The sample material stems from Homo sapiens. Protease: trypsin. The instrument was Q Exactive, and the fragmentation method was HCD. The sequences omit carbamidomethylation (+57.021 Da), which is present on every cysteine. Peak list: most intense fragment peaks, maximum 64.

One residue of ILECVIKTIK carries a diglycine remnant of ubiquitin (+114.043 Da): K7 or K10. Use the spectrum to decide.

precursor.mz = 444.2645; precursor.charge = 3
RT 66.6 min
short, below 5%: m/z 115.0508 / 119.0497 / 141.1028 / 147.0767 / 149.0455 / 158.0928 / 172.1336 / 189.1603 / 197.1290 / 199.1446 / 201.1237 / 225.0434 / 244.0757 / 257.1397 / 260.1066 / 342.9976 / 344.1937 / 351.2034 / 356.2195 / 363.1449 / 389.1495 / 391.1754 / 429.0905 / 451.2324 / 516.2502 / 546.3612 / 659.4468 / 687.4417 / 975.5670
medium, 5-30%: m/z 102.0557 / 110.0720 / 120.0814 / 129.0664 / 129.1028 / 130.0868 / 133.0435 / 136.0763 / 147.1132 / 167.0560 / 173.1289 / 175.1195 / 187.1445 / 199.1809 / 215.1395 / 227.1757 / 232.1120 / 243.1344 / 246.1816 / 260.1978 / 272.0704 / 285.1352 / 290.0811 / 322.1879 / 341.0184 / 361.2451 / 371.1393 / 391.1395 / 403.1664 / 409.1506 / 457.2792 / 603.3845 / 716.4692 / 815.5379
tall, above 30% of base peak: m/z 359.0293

So it is K7: ILECVIK[+114.0429]TIK. The fragment evidence, y1 at 147.1132, y2 at 260.1978 and y3 at 361.2451, agrees with K7 but not with K10.

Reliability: very high, 99%
Annotation:
mz,ion
102.0557,E immonium
129.1028,y1-H2O
130.0868,y1-NH3
133.0435,C(cam) immonium
147.1132,y1
199.1809,a2
227.1757,b2
260.1978,y2
356.2195,b3
361.2451,y3
371.1393,internal-ECV-H2O
389.1495,internal-ECV
403.1664,internal-LEC
457.2792,internal-IK[+114.0429]T
516.2502,b4
603.3845,y4
716.4692,y5
815.5379,y6
975.5670,y7